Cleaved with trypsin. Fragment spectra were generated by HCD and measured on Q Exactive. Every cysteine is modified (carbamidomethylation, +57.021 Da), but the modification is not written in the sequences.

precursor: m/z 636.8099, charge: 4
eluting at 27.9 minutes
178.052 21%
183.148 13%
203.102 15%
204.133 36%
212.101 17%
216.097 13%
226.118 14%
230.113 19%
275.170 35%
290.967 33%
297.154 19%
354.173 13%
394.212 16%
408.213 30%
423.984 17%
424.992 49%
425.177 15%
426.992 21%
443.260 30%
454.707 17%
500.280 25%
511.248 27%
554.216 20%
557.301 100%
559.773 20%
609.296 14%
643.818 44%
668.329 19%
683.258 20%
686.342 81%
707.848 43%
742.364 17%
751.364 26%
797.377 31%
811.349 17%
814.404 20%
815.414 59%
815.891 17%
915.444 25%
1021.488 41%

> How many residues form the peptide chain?
It has 25 residues.

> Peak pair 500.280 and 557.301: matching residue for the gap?
A residue mass of 57.021, that of glycine (G), matches the observed gap of 57.021.

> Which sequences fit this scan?
TEGHEEKPLPPAQSQTQEGGPAAGK
Conf.: 0.99
Other contenders: none

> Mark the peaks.
- a2, 203.102
- y2, 204.133
- internal-GGP, 212.101
- internal-QS, 216.097
- internal-GPA, 226.118
- internal-QT, 230.113
- y3, 275.170
- internal-PAQ, 297.154
- b4, 425.177
- y5, 443.260
- b8++, 454.707
- y6, 500.280
- b9++, 511.248
- b5, 554.216
- y7, 557.301
- b10++, 559.773
- internal-PPAQSQ, 609.296
- b12++, 643.818
- y8-H2O, 668.329
- b6, 683.258
- y8, 686.342
- b13++, 707.848
- b14-H2O++, 742.364
- b14++, 751.364
- y9-NH3, 797.377
- b7, 811.349
- y9, 814.404
- y10, 915.444
- b9, 1021.488

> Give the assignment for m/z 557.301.
m/z 557.301 is labelled y7, which refers to the last 7 residues (GGPAAGK), charge 1+.

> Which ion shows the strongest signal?
Peak at m/z 557.301, assigned y7: the last 7 residues (GGPAAGK), charge 1+.